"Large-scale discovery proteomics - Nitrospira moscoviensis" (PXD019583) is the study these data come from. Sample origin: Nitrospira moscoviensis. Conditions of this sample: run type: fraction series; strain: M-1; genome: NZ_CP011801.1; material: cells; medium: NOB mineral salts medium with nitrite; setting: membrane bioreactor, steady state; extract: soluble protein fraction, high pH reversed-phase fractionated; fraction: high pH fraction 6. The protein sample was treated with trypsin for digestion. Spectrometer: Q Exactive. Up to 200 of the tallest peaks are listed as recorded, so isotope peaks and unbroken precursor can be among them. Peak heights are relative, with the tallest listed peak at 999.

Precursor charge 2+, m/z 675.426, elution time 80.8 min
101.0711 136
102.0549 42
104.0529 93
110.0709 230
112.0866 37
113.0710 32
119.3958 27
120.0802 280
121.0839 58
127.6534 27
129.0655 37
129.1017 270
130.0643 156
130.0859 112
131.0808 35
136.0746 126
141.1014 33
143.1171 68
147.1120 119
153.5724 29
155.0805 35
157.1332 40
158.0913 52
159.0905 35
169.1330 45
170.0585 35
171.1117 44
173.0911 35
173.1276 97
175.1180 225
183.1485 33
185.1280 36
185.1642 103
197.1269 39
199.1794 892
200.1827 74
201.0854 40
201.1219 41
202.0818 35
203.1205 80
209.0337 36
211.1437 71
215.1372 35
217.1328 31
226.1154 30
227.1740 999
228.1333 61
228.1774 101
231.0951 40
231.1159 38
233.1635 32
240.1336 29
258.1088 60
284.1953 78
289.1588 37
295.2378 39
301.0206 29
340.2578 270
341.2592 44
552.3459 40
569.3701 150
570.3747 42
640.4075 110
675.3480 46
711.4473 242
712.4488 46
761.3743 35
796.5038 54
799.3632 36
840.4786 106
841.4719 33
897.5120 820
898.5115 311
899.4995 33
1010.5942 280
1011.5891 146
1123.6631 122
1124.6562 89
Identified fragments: imm E at 102.05; imm R-NH3 at 112.09; int(IG-CO) at 143.12; int(IA-CO) at 157.13; y1-NH3 at 158.09; int(IG) at 171.11; int(EA-CO) at 173.09; y1 at 175.12; int(PL-CO) at 183.15; int(IA) at 185.13; a2 at 199.18; a2 iso1 at 200.18; int(EA) at 201.09; int(PL) at 211.14; b2 at 227.17; b2 iso1 at 228.18; int(AAP) at 240.13; int(GEA) at 258.11; int(LIG) at 284.20; b3 at 340.26; b3 iso1 at 341.26; y5-NH3 at 552.35; y5 at 569.37; y5 iso1 at 570.37; y6 at 640.41; y7 at 711.45; y7 iso1 at 712.45; y8 at 840.48; y9 at 897.51; y9 iso1 at 898.51; y10 at 1010.59; y10 iso1 at 1011.59
Plausible peptides:
  LILIGEAAPLIAR	0.99
Elemental formula: C63H112N16O16; Theoretical neutral mass: 1348.8442 Da; Bond coverage: 8 of 12; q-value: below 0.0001; From protein: UDP-N-acetylmuramoylalanine--D-glutamate ligase (murD, A0A0K2G7V7); Taxon: Nitrospira moscoviensis; Measured neutral mass: 1348.837 Da; Order not shown by the fragments: P9-A12